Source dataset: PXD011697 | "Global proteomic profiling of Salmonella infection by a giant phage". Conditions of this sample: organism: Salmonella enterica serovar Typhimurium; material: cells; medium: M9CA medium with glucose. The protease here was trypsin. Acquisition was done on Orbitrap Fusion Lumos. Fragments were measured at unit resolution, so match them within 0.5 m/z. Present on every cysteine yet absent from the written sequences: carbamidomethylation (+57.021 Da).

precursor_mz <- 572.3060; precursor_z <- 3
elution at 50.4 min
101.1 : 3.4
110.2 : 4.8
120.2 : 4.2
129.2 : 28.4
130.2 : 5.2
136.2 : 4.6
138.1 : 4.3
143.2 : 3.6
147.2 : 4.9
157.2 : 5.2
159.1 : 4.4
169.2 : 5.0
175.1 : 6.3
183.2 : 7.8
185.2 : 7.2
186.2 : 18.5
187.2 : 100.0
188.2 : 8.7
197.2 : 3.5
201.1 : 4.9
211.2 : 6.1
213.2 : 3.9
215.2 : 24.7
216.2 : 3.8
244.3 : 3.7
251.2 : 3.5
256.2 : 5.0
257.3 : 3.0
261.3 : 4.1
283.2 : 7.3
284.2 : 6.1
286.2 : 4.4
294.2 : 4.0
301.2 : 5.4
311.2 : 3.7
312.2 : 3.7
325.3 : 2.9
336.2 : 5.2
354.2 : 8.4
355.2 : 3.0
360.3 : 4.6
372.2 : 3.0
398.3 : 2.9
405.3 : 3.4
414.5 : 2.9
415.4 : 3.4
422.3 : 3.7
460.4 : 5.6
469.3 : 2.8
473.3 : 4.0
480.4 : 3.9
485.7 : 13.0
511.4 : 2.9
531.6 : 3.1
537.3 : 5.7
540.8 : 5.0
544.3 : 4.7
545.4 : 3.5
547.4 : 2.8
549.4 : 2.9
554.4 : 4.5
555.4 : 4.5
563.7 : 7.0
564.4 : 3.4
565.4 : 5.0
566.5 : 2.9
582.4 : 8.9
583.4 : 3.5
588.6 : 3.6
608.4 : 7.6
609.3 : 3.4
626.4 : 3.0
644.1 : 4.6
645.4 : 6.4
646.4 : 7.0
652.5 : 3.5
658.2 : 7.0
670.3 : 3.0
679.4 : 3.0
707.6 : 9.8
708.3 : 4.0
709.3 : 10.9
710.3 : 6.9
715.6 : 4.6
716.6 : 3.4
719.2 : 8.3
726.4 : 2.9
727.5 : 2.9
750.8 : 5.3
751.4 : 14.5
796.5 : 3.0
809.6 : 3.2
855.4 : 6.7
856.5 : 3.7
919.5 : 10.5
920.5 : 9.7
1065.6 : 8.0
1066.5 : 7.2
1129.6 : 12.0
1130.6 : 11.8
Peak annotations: y1 +K 147.2, y3 +QM[+15.9949] 422.3, y4 +D 537.3, y5 +A 608.4, y6 +T 709.3, y8 +PL 919.5, y10 +PL 1129.6, b2 +TL 215.2, b3 +A 286.2, b8 796.5, b11(2+) +PLT 554.4, y1-H2O 129.2, b2-H2O 197.2, a2 187.2, y5 13C 609.3
Proposed peptides:
1. TLADGKPLPLTADQM[+15.9949]K (prob. 0.99)
Modified residues: oxidation on M15 | Matched intensity: 34% | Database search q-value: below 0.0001 | Measured neutral mass: 1713.896 Da